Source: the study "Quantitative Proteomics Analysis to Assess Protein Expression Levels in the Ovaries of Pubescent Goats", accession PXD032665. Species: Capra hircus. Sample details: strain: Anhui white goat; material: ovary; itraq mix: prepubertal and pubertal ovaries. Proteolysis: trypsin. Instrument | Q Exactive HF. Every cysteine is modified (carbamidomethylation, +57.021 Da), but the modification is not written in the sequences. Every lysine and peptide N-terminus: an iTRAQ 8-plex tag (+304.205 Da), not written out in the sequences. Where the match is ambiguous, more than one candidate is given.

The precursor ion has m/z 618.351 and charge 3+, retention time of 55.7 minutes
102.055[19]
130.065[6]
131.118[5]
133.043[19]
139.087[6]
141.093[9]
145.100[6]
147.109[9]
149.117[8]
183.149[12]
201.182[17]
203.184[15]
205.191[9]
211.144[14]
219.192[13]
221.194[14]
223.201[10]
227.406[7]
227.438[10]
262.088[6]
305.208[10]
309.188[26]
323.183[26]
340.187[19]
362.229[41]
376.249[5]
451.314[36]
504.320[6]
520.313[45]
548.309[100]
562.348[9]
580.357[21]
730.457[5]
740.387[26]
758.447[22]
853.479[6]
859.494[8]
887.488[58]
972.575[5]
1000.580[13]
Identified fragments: imm. E at 102.055, imm. C(cam) at 133.043, internal PL-CO at 183.149, internal PL at 211.144, tag ion at 305.208, internal PLE at 340.187, b1 at 362.229, y1 at 451.314, a2 at 520.313, b2 at 548.309, y2-H2O at 562.348, y2 at 580.357, y3 at 740.387, b4 at 758.447, y4 at 853.479, a5 at 859.494, b5 at 887.488, a6 at 972.575, b6 at 1000.580
Call: GWPLELLCEK
ID confidence: weak, 50%
Alternatives: GWPLELICEK (weak, 50%)
Leucine and isoleucine cannot be told apart here.
Neutral mass: 1852.031 Da